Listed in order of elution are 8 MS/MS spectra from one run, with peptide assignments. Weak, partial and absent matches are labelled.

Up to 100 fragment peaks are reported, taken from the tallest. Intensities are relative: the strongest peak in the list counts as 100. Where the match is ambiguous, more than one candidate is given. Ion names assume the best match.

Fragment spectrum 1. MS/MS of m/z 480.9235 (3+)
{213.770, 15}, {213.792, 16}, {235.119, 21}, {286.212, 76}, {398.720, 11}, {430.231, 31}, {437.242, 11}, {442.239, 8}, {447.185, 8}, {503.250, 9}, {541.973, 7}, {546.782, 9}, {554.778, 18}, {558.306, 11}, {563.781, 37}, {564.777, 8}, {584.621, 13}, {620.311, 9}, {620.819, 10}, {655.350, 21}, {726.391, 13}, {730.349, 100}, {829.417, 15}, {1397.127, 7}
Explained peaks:
y4 430.231
y7^2 398.720
y8^2 442.239
y11^2 563.781
y11-18^2 554.778
b4-17^2 235.119
a2 286.212
Proposed sequence: K(lac)LDGASHTKPGEK isolated at M+1 [tentative]

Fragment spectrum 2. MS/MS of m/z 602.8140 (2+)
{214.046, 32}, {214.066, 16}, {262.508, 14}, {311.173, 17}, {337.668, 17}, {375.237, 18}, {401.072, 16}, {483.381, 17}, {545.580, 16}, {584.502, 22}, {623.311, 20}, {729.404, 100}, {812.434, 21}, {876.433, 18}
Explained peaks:
y2 375.237
y5 729.404
y6 876.433
b3-18 311.173
Proposed sequence: LSQM(ox)PAWK(lac)R [tentative]

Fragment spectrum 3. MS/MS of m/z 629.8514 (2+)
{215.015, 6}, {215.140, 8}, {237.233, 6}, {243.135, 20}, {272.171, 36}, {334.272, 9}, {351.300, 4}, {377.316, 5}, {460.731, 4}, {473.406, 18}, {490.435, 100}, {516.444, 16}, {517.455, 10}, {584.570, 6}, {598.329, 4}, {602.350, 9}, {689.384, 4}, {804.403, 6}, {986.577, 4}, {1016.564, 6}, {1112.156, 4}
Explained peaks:
y5 602.350
y6 689.384
y7 804.403
y9 1016.564
b2 243.135
a2 215.140
Proposed sequence: IEVLDSPASK(lac)K [speculative]

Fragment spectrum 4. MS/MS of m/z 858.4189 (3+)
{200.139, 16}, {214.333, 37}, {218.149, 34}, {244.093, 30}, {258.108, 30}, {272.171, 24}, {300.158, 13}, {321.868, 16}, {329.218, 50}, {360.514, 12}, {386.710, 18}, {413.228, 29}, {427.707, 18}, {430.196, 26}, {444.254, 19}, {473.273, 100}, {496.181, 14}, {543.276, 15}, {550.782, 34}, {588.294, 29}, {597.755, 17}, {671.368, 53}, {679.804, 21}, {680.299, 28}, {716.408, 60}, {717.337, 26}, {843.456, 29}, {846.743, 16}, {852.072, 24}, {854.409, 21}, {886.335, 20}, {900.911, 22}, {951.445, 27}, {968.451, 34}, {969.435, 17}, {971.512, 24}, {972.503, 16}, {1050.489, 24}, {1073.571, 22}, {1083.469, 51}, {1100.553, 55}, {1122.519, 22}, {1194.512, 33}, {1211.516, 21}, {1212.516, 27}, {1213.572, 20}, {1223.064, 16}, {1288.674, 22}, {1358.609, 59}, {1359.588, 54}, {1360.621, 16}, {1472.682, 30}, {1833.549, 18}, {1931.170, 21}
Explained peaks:
y2 218.149
y5 473.273
y6 588.294
y7 717.337
y8 854.409
y8^2 427.707
y9 968.451
y10 1083.469
y11 1211.516
y12 1358.609
y12^2 679.804
b2 329.218
b3 444.254
b5 671.368
b6^2 386.710
b7 843.456
b8 971.512
b9 1100.553
b9^2 550.782
y2-18 200.139
y11-17 1194.512
y11-17^2 597.755
y21-17^2 1213.572
b7-18^2 413.228
prec-17^3 852.072
int DQ 244.093
int QE 258.108
int TAQE 430.196
int DNHE 496.181
int K(lac)DQV 543.276
y11 iso1 1212.516
Proposed sequence: KK(lac)DQVTAQEIFQDNHEDGPTAK isolated at M+2 [tentative] / K(lac)KDQVTAQEIFQDNHEDGPTAK isolated at M+2 [speculative]
Too few site-determining ions to place the modification firmly.

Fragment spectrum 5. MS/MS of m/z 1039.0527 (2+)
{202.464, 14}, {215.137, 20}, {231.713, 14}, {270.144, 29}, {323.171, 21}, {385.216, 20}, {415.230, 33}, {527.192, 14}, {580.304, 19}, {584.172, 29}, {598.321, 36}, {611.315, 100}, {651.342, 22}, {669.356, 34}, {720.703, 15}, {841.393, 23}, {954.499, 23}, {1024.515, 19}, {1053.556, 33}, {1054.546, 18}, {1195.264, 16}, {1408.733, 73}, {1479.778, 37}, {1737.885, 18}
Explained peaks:
y3 385.216
y5 611.315
y7 841.393
y8 954.499
y9 1053.556
y14 1408.733
y15 1479.778
b3 270.144
b6 598.321
b7 669.356
b4-18 323.171
b6-18 580.304
b7-18 651.342
int IT 215.137
Proposed sequence: PATAGK(lac)AGGAAVVITEPEHTK [tentative]

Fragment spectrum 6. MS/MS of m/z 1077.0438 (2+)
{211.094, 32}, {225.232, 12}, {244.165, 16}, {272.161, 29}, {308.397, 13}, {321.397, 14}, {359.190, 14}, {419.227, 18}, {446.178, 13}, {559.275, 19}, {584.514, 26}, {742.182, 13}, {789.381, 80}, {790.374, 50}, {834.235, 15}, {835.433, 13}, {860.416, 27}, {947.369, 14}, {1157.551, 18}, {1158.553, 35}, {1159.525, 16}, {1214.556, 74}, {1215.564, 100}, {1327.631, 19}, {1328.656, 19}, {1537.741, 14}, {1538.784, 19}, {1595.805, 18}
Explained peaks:
y5 419.227
y9 789.381
y10 860.416
y13 1157.551
y14 1214.556
b2 272.161
b3 359.190
b5 559.275
a2 244.165
y14 iso1 1215.564
Proposed sequence: K(lac)ASAEGPLLGPEAAPSGEGAGSK [tentative]

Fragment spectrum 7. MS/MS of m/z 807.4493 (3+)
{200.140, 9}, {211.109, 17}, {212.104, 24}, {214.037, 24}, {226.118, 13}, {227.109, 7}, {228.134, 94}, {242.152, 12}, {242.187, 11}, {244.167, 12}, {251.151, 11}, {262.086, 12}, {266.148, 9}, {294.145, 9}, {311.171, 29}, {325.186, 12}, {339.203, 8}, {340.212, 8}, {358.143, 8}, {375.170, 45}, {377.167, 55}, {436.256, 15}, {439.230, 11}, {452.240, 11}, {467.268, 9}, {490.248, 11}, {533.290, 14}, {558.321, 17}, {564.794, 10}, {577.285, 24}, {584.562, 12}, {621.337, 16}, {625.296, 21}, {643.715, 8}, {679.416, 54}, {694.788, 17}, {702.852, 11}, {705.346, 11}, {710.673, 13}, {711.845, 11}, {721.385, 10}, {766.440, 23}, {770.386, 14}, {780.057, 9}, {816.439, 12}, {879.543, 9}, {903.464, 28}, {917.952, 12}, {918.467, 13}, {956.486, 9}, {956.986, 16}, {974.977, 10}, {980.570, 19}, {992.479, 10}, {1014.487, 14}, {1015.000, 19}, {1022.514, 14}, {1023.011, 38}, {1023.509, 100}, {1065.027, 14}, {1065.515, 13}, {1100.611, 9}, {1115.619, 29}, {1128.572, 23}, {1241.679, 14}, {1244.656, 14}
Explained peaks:
y2 244.167
y6 679.416
y6^2 340.212
y7 766.440
y8 879.543
y9 980.570
b6 816.439
b7 903.464
b7^2 452.240
b9 1128.572
b9^2 564.794
b10 1241.679
b10^2 621.337
Proposed sequence: SRPK(lac)FQSPQIQATISPPLQPK [speculative]

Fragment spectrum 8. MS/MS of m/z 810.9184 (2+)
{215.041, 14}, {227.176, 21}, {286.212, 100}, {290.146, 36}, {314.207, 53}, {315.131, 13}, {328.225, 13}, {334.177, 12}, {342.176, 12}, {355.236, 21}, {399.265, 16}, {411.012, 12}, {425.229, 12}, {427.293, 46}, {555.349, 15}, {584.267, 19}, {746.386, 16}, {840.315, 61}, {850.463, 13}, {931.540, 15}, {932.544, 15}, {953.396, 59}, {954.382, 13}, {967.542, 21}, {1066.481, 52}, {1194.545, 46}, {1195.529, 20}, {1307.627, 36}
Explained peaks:
y2 290.146
y7 840.315
y8 953.396
y9 1066.481
y10 1194.545
y11 1307.627
b2 314.207
b3 427.293
b4 555.349
a2 286.212
int LL 227.176
int LLT 328.225
int LLQ 355.236
Proposed sequence: K(lac)LLQLLTC(cam)SSDDR [fair]

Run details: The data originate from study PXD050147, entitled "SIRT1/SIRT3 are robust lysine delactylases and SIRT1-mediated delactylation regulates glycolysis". The biological source of the sample is Homo sapiens. The study asks whether the sirtuins SIRT1 and SIRT3 remove lysine lactylation (Kla) and which proteins they target. Proteins from wild-type, SIRT1 knockout and SIRT3 knockout HepG2 cells were digested, and lactylated or acetylated peptides were enriched with pan-specific antibodies and quantified. Experimental condition: strain: HepG2; material: cells; health: hepatoblastoma; genotype: SIRT1 knockout; extract: lysine lactylation peptide enrichment (pan anti-Kla). Proteins were subjected to digestion with trypsin. Instrument = Q Exactive HF; fragmentation = HCD.